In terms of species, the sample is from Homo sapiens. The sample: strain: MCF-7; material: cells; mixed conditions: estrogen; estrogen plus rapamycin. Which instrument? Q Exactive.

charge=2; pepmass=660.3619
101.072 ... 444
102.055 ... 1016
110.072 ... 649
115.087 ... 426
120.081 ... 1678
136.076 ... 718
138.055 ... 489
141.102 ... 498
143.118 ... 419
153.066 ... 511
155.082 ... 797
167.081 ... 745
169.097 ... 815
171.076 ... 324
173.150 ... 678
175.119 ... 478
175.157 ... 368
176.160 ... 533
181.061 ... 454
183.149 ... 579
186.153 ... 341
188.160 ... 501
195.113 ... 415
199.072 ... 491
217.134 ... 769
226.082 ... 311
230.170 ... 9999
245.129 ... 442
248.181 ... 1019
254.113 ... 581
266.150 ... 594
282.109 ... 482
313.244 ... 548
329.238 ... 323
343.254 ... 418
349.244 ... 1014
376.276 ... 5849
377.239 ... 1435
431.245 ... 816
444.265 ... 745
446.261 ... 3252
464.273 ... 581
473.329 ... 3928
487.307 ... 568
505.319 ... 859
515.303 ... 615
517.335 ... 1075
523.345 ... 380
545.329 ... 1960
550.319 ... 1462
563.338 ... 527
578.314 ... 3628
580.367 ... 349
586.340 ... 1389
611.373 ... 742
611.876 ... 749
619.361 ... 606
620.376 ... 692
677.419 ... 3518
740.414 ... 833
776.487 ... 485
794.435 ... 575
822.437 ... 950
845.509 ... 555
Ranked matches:
- [TMT6plex]-FS[Phospho]VPGFK[TMT6plex]	99%
Modified residues: a TMT 6/10/11-plex tag on the N-terminus, phosphorylation on S2 and a TMT 6/10/11-plex tag on K7 | Formula: C55[13C]8H97N10[15N]2O16P | Precursor error: +0.0 ppm | Bonds covered: 6 of 6 | Protein match: Neuroblast differentiation-associated protein AHNAK (AHNAK, Q09666) | Residues: 757-763 | Stretches of unproven order: none
Marked peaks: 120.081 imm F, 230.170 whole tag, 349.244 a1, 376.276 y1, 377.239 b1, 446.261 b2-H3PO4, 523.345 y2, 545.329 b3-H3PO4, 563.338 y3-NH3, 580.367 y3, 611.373 parent-H3PO4 2+, 611.876 parent-H3PO4 2+ isotope, 677.419 y4, 776.487 y5, 845.509 y6-H3PO4